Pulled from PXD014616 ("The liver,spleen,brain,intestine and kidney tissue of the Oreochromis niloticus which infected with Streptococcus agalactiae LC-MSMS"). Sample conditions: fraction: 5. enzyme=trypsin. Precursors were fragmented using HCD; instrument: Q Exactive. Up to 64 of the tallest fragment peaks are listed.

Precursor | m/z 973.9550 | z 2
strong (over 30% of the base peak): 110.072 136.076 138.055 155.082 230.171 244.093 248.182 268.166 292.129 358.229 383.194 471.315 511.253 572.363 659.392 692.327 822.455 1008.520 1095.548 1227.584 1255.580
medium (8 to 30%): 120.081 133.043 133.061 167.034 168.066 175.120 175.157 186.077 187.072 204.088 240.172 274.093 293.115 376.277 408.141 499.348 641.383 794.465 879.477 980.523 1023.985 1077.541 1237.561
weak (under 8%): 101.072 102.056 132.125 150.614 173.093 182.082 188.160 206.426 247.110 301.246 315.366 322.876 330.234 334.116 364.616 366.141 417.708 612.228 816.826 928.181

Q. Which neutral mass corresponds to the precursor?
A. It is 1945.895 Da, since (m/z − 1.00728) × 2 gives that value.

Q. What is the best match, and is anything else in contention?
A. [TMT6plex]-QITSYGESC[Carbamidomethyl]PGLDQY
Est. probability: 99%

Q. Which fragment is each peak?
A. y1 +Y 182.08; y6 692.33; b1 +[TMT6plex]-Q 358.23; b2 +I 471.32; b3 +T 572.36; b4 +S 659.39; b5 +Y 822.46; b6 +G 879.48; b7 +E 1008.52; b8 +S 1095.55; b9 +C[Carbamidomethyl] 1255.58; y2-H2O 292.13; y2-NH3 293.12; y3-NH3 408.14; b4-H2O 641.38; b8-H2O 1077.54; b9-H2O 1237.56; a1 330.23; a5 794.47; a7 980.52; a9 1227.58; int. PGL 268.17; int. PGLD 383.19; int. PGLDQ 511.25; imm(Q) 101.07; imm(E) 102.06; imm(C(cam)) 133.04; imm(Y) 136.08; cleaved tag 230.17

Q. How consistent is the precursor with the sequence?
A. Theoretical m/z = 973.9538, thus error = +1.2 ppm.